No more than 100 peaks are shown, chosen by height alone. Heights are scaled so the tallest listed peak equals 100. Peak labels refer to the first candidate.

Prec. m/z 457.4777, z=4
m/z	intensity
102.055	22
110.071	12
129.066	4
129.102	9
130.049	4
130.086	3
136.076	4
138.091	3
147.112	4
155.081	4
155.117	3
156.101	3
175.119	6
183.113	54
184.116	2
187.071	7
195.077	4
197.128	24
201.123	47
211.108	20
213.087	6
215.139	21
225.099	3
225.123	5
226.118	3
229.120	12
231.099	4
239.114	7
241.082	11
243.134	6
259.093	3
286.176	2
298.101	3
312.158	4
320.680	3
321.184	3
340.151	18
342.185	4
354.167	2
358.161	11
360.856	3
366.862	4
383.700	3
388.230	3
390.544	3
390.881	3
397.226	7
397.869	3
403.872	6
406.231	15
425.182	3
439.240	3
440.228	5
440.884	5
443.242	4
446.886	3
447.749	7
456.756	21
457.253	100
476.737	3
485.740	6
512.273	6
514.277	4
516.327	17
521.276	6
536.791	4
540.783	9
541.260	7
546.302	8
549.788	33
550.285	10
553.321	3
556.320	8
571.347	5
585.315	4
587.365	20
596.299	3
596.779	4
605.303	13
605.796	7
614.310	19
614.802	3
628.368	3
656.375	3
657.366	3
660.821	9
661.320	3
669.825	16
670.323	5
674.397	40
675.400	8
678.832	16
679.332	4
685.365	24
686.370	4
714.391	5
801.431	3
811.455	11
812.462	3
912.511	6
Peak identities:
y1 147.112
y5 516.327
y6 587.365
y7 674.397
y8 811.455
y8++ 406.231
y9 912.511
y10++ 521.276
y11++ 549.788
y11+++ 366.862
y12++ 614.310
y13++ 678.832
b2 229.120
b3 358.161
y1-H2O 129.102
y1-NH3 130.086
y7-NH3 657.366
y8-H2O++ 397.226
y9-H2O++ 447.749
y10-H2O++ 512.273
y11-H2O++ 540.783
y12-H2O++ 605.303
y12-NH3++ 605.796
y13-H2O++ 669.825
b2-H2O 211.108
b3-H2O 340.151
a1 102.055
a2 201.123
int(AG) 129.066
int(EG) 187.071
int(ET-H2O) 213.087
int(EI-CO) 215.139
int(HS) 225.099
int(EI-H2O) 225.123
int(ET) 231.099
int(TH) 239.114
int(EE-H2O) 241.082
int(EI) 243.134
int(EE) 259.093
int(GETH) 425.182
imm(H) 110.071
y11++ iso1 550.285
y13-H2O++ iso1 670.323
y7 iso1 675.400
y13++ iso1 679.332
y8 iso1 812.462
Best match: EVEIEEGETHSAGGVRK
Reliability: very high, 99%
Alternative assignments: none close
Mods: none | Formula: C75H123N23O30 | Monoisotopic mass: 1825.8806 Da | Share of listed intensity explained: 55% | From protein: Uncharacterized protein (TGME49_250820, A0A125YIE5) | Protein positions: 519-535 | Neutral mass: 1825.882 Da | Order not shown by the fragments: E1-V2, G13-R16

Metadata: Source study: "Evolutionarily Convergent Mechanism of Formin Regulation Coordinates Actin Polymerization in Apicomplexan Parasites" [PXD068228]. The analysed material came from Toxoplasma gondii ME49. Protease for the digest: trypsin. Data acquired on Orbitrap Eclipse.